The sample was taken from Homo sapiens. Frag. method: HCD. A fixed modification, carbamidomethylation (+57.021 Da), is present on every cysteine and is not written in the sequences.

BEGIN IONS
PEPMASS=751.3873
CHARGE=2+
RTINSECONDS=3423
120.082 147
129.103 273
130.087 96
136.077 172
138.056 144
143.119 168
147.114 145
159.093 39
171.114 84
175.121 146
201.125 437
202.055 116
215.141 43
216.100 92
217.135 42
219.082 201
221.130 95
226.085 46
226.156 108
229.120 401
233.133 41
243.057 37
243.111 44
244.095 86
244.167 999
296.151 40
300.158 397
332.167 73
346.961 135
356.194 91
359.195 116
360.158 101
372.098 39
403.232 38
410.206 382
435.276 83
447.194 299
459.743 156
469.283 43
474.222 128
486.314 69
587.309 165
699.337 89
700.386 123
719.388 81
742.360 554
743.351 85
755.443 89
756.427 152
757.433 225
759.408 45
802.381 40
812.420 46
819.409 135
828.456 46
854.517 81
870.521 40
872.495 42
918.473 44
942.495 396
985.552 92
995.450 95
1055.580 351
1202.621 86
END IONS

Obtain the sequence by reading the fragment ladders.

Taking the precursor at m/z 751.3873 with its charge of 2+, we get a neutral mass of 1500.760 Da.

y series, reading in from the C-terminus, initial value water plus a proton (19.018):
y1 147.114: +128.096 = K
y2 244.167: +97.053 = P
y3 359.195: +115.028 = D
y4 474.222: +115.027 = D
y5 587.309: +113.087 = L/I
y6 700.386: +113.077 = L/I
y7 828.456: +128.070 = Q
y8 942.495: +114.039 = N
y9 1055.580: +113.085 = L/I
y10 1202.621: +147.041 = M(+15.99)
Subtracting the last y ion from MH+: 299.15 = perhaps L/I + W (order unknown)

b ions read from the N-terminal end; the starting point is a proton (1.007):
b2 229.120: +228.113 = perhaps D + L/I, or E + V, or M + P (order unknown)
b3 300.158: +71.038 = A
b4 447.194: +147.036 = M(+15.99)
b ion 802.381: +355.187 = a gap (residues unknown)

The steps fix [228.113]AM(ox)LNQLLDDPK, where a mass stands for residues that they leave open. Any L could be I.

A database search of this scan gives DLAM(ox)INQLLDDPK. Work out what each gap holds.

- DL: calculated 228.111, observed 228.113
Its calculated mass is 1500.749 Da, and the precursor gives 1500.760.

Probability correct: 0.99
Annotation:
y2 244.167
a2 201.125
b2 229.120
b3 300.158
y8 942.495
y9 1055.580
b4 447.194
y1-H2O 129.103
int(AM(ox)) 219.082
y5 587.309
y1 147.114
y4 474.222
y6 700.386
y3 359.195
y2-H2O 226.156
y1-NH3 130.087
int(INQ) 356.194
y10 1202.621
parent-CH4SO^2+ 719.388
int(LAM(ox)) 332.167
y7 828.456
int(NQ) 243.111
int(INQL) 469.283
b7 802.381